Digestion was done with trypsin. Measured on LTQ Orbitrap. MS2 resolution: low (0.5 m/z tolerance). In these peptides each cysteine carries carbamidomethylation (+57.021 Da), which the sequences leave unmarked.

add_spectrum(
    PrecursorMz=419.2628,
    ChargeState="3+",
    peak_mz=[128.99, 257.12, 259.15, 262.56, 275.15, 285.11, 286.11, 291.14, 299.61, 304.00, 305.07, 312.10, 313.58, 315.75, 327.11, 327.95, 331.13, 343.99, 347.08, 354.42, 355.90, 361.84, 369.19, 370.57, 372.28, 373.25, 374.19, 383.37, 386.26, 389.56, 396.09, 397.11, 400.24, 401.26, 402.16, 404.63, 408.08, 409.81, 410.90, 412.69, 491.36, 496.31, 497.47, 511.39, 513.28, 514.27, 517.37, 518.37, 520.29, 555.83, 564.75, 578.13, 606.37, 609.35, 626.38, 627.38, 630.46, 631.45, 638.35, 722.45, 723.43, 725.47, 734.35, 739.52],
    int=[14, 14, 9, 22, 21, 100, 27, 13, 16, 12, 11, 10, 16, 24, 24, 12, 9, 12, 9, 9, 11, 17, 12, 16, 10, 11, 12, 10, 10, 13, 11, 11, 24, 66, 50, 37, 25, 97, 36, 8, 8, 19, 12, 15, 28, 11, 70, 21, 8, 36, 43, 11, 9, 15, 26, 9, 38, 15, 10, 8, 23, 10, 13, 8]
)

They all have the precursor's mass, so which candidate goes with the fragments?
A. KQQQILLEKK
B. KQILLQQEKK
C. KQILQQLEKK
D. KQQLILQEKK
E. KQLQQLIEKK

Answer A: KQQQILLEKK.

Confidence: almost certain
Peak annotations: 275.15 = y2 | 315.75 = y5++ | 372.28 = y6++ | 386.26 = y3-H2O | 496.31 = b4-NH3 | 513.28 = b4 | 514.27 = b4 M+1 | 517.37 = y4 | 518.37 = y4 M+1 | 555.83 = b9++ | 564.75 = y9++ | 626.38 = b5 | 627.38 = b5 M+1 | 630.46 = y5 | 631.45 = y5 M+1 | 739.52 = b6